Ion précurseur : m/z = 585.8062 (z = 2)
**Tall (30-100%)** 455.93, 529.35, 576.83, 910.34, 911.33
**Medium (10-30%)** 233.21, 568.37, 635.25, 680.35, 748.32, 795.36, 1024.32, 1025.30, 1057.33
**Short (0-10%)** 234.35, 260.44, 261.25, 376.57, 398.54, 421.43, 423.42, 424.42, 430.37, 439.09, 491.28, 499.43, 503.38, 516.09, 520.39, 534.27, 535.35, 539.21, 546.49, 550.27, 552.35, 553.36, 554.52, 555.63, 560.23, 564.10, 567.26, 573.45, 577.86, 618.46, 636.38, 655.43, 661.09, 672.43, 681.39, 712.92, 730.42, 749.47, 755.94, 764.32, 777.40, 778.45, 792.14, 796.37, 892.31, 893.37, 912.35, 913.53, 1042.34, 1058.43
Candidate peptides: {"IFDDKEYLK": "99%"}
Modifications: none
Calculated mass: 1169.5968 Da
Cleavages seen: 7 of 8
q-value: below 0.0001
Taxon: Bemisia tabaci
Precursor neutral mass: 1169.598 Da
Assignments: 529.35 is y8++, 910.34 is y7, 576.83 is p-H2O++, 455.93 is y7++, 1024.32 is b8, 795.36 is y6, 233.21 is a2, 680.35 is y5, 748.32 is b6, 1057.33 is y8, 1025.30 is b8 M+1, 534.27 is y4-H2O, 423.42 is y3, 552.35 is y4, 1058.43 is y8 M+1, 892.31 is y7-H2O, 261.25 is b2, 491.28 is b4, 749.47 is b6 M+1, 796.37 is y6 M+1, 681.39 is y5 M+1, 553.36 is y4 M+1, 424.42 is y3 M+1, 730.42 is b6-H2O, 777.40 is y6-H2O

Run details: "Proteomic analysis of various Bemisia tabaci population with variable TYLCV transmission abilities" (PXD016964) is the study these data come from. The sample was obtained from Bemisia tabaci. The sample: material: whole adult insects; medium: cotton seedlings. Cleaved with trypsin. Spectrometer: LTQ Orbitrap Velos. Fragment m/z values are accurate only to about 0.5.